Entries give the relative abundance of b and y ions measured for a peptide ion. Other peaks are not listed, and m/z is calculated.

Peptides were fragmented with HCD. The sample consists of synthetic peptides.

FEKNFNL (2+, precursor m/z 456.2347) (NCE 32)
132.102 <100%> = y1
635.351 <83%> = y5
519.256 <70%> = b4
666.325 <67%> = b5
277.118 <58%> = b2
764.394 <34%> = y6
246.145 <21%> = y2
780.367 <19%> = b6
405.213 <12%> = b3

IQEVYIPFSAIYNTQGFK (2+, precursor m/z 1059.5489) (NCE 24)
1372.690 <100%> = y12
746.408 <27%> = b6
633.324 <25%> = b5
371.193 <17%> = b3
470.261 <12%> = b4
1485.774 <12%> = y13
242.150 <10%> = b2
1648.837 <10%> = y14
857.415 <5%> = y7
1041.536 <4%> = y9
694.352 <3%> = y6
970.499 <3%> = y8
1128.568 <3%> = y10
580.309 <2%> = y5
686.848 <2%> = y12++
1275.637 <2%> = y11
1747.905 <2%> = y15
1876.948 <2%> = y16
351.203 <1%> = y3
743.390 <1%> = y13++

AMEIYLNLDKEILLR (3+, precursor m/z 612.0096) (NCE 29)
816.472 <100%> = y13++
695.409 <64%> = y11++
751.951 <53%> = y12++
203.085 <27%> = b2
613.877 <21%> = y10++
332.127 <17%> = b3
557.335 <12%> = y9++
1113.663 <8%> = y9
881.992 <6%> = y14++
886.536 <6%> = y7
175.119 <5%> = y1
771.509 <5%> = y6
401.287 <4%> = y3
514.371 <4%> = y4
643.414 <4%> = y5
999.620 <4%> = y8
1226.747 <4%> = y10
288.203 <3%> = y2
445.212 <2%> = b4
500.314 <2%> = y8++
1389.810 <2%> = y11

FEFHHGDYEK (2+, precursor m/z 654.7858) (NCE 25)
516.730 <100%> = y8++
748.326 <78%> = y6
277.118 <46%> = b2
439.219 <46%> = y3
611.267 <45%> = y5
870.353 <39%> = b7
1162.459 <39%> = b9
147.113 <35%> = y1
885.385 <34%> = y7
561.246 <32%> = b4
1032.453 <30%> = y8
443.196 <24%> = y7++
698.305 <24%> = b5
581.733 <23%> = b9++
581.252 <22%> = y9++
1033.416 <18%> = b8
276.155 <11%> = y2
424.187 <7%> = b3
554.246 <5%> = y4
755.326 <4%> = b6
374.667 <2%> = y6++
435.680 <2%> = b7++
1161.496 <2%> = y9

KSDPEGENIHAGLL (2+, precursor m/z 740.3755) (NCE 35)
331.161 <100%> = b3
618.286 <48%> = b12++
554.257 <47%> = b10++
510.303 <44%> = y5
970.448 <38%> = b9
589.775 <21%> = b11++
1149.590 <19%> = y11
216.134 <15%> = b2
857.364 <14%> = b8
245.186 <9%> = y2
674.828 <8%> = b13++
923.495 <8%> = y9
1107.506 <7%> = b10
557.257 <6%> = b5
575.299 <6%> = y11++
743.321 <5%> = b7
623.388 <4%> = y6
737.430 <4%> = y7
132.102 <3%> = y1
373.245 <3%> = y4
1052.537 <3%> = y10
302.207 <2%> = y3
429.185 <2%> = b8++
614.278 <2%> = b6
866.473 <1%> = y8

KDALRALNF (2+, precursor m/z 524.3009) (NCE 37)
919.500 <100%> = y8
804.473 <53%> = y7
166.086 <14%> = y1
733.436 <11%> = y6
882.516 <11%> = b8
768.473 <10%> = b7
620.352 <8%> = y5
244.129 <6%> = b2
280.129 <5%> = y2
384.740 <4%> = b7++
584.352 <4%> = b5
655.389 <4%> = b6
441.761 <3%> = b8++
315.166 <2%> = b3

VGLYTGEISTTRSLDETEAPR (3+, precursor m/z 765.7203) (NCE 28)
931.958 <100%> = y17++
881.434 <65%> = y16++
1013.490 <62%> = y18++
788.402 <23%> = y14++
1098.543 <22%> = y20++
270.181 <21%> = b3
731.860 <20%> = y13++
702.342 <12%> = y6
852.924 <10%> = y15++
1070.032 <7%> = y19++
157.097 <6%> = b2
343.209 <6%> = y3
573.299 <4%> = y5
688.344 <4%> = y12++
272.172 <3%> = y2
175.119 <2%> = y1
433.245 <2%> = b4
637.820 <2%> = y11++
817.369 <2%> = y7
534.292 <1%> = b5
1017.485 <1%> = y9

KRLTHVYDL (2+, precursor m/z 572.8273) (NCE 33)
368.235 <100%> = b6++
507.280 <75%> = b8++
735.462 <54%> = b6
318.701 <50%> = b5++
636.394 <47%> = b5
449.767 <39%> = b7++
247.129 <19%> = y2
410.192 <10%> = y3
1013.553 <7%> = b8
132.102 <5%> = y1
898.526 <5%> = b7
499.335 <4%> = b4
285.203 <3%> = b2
646.320 <3%> = y5
1016.552 <2%> = y8

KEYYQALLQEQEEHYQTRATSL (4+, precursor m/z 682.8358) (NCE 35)
783.367 <100%> = b6
939.489 <84%> = y8
896.451 <57%> = b7
1076.548 <57%> = y9
776.426 <56%> = y7
110.071 <51%> = immonium H
648.367 <36%> = y6
421.208 <34%> = b3
712.330 <34%> = b5
584.271 <27%> = b4
356.669 <26%> = b5++
796.371 <25%> = y13++
538.778 <24%> = y9++
916.942 <20%> = y15++
132.102 <18%> = y1
1205.591 <17%> = y10
547.320 <16%> = y5
603.299 <16%> = y10++
219.134 <15%> = y2
258.145 <15%> = b2
860.400 <14%> = y14++
667.820 <13%> = y11++
1334.634 <13%> = y11
392.187 <9%> = b6++
1009.535 <9%> = b8
731.850 <7%> = y12++

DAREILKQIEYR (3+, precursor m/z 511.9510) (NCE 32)
708.367 <100%> = y5
698.383 <96%> = b6
580.309 <82%> = y4
585.299 <56%> = b5
826.478 <53%> = b7
338.182 <50%> = y2
467.225 <43%> = y3
477.772 <27%> = b8++
836.462 <23%> = y6
472.215 <19%> = b4
418.735 <12%> = y6++
175.119 <10%> = y1
534.314 <8%> = b9++
354.687 <4%> = y5++
343.172 <3%> = b3
475.277 <3%> = y7++
598.835 <3%> = b10++
954.537 <3%> = b8
413.743 <2%> = b7++
531.819 <2%> = y8++
596.340 <2%> = y9++
949.547 <2%> = y7
236.611 <1%> = b4++
674.391 <1%> = y10++

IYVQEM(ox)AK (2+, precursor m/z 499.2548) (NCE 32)
721.355 <100%> = y6
277.155 <45%> = b2
622.286 <42%> = y5
884.418 <40%> = y7
494.228 <25%> = y4
365.185 <14%> = y3
218.150 <5%> = y2
147.113 <3%> = y1
361.181 <2%> = y6++
376.223 <2%> = b3
442.713 <2%> = y7++

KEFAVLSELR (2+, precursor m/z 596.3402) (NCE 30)
934.536 <100%> = y8
1063.578 <64%> = y9
617.362 <56%> = y5
787.467 <43%> = y7
716.430 <39%> = y6
504.278 <31%> = y4
258.145 <16%> = b2
575.319 <15%> = b5
288.203 <12%> = y2
476.250 <12%> = b4
175.119 <11%> = y1
405.213 <10%> = b3
688.403 <6%> = b6
417.246 <4%> = y3
904.477 <4%> = b8